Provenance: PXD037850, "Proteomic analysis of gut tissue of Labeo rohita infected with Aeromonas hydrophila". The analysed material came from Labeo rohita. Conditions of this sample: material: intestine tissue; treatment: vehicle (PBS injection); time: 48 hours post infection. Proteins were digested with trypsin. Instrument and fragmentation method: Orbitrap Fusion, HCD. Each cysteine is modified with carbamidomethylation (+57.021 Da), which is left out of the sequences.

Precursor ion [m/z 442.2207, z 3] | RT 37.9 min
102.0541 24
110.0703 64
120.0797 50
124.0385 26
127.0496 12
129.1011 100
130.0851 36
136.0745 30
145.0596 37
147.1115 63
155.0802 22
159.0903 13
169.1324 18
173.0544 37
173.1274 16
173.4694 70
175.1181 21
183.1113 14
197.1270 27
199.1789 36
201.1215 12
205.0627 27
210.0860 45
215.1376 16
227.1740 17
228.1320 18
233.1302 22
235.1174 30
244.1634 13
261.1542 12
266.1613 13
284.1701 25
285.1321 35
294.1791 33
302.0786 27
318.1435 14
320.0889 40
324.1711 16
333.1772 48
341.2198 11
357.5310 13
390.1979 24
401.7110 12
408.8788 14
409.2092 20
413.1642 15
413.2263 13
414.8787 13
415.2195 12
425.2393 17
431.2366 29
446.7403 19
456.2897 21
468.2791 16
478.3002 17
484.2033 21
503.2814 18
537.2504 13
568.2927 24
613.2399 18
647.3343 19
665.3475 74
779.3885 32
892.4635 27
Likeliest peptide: N[Deamidated]GM[Oxidation]ILNPHFHK (confidence 0.98)
Modifications: deamidation on N1 and oxidation on M3
Bond coverage: 9 of 10
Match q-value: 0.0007
Precursor neutral mass: 1323.640 Da
Order not shown by the fragments: N1-G2
Explained peaks:
102.0541 24 unknown
110.0703 64 H immonium
120.0797 50 F immonium
124.0385 26 unknown
127.0496 12 unknown
129.1011 100 y_1-18
130.0851 36 y_1-17
136.0745 30 unknown
145.0596 37 a_2
147.1115 63 y_1
155.0802 22 unknown
159.0903 13 unknown
169.1324 18 unknown
173.0544 37 b_2
173.1274 16 unknown
173.4694 70 unknown
175.1181 21 unknown
183.1113 14 unknown
197.1270 27 unknown
199.1789 36 unknown
201.1215 12 unknown
205.0627 27 unknown
210.0860 45 unknown
215.1376 16 unknown
227.1740 17 unknown
228.1320 18 unknown
233.1302 22 unknown
235.1174 30 unknown
244.1634 13 unknown
261.1542 12 unknown
266.1613 13 y_2-18
284.1701 25 y_2
285.1321 35 unknown
294.1791 33 unknown
302.0786 27 b_3-18
318.1435 14 int GM[Oxidation]I
320.0889 40 b_3
324.1711 16 unknown
333.1772 48 y_5^2
341.2198 11 unknown
357.5310 13 unknown
390.1979 24 y_6^2
401.7110 12 unknown
408.8788 14 unknown
409.2092 20 unknown
413.1642 15 unknown
413.2263 13 y_3-18
414.8787 13 unknown
415.2195 12 unknown
425.2393 17 unknown
431.2366 29 y_3
446.7403 19 y_7^2
456.2897 21 unknown
468.2791 16 unknown
478.3002 17 unknown
484.2033 21 unknown
503.2814 18 y_8^2
537.2504 13 unknown
568.2927 24 y_4
613.2399 18 unknown
647.3343 19 unknown
665.3475 74 y_5
779.3885 32 y_6
892.4635 27 y_7